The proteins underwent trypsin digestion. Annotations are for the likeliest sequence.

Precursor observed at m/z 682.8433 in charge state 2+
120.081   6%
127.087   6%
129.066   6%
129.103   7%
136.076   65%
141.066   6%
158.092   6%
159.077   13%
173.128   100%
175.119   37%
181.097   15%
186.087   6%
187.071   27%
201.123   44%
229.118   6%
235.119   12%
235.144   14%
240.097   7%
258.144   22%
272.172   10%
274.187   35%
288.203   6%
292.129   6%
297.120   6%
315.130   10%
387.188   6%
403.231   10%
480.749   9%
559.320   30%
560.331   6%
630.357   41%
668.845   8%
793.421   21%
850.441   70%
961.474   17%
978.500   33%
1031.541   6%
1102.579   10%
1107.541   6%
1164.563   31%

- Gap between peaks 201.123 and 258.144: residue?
  The gap is 57.021, which matches glycine (G), residue mass 57.021.

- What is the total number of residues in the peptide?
  Residue count: 13.

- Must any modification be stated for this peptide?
  The answer is no.

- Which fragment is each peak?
  173.13  a2+
850.44  y8+
136.08  imm(Y)
201.12  b2+
630.36  y6+
175.12  y1+
274.19  y2+
978.50  y9+
1164.56  y11+
559.32  y5+
187.07  int. GE
258.14  b3+
793.42  y7+
961.47  y9-NH3+
159.08  int. GE-CO
403.23  y3+
315.13  int. GEQ
480.75  y9-H2O++
387.19  b4+
292.13  int. GYA
129.07  int. AG
1107.54  y10+
229.12  int. VE
297.12  int. GEQ-H2O
158.09  y1-NH3+
186.09  int. QG

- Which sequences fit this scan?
  SLGEQGYAGVEVR
How sure: confident, 99%
Lower-ranked matches: none

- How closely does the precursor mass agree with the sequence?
  Taking 682.8439 as the calculated m/z, the error equals -0.8 ppm.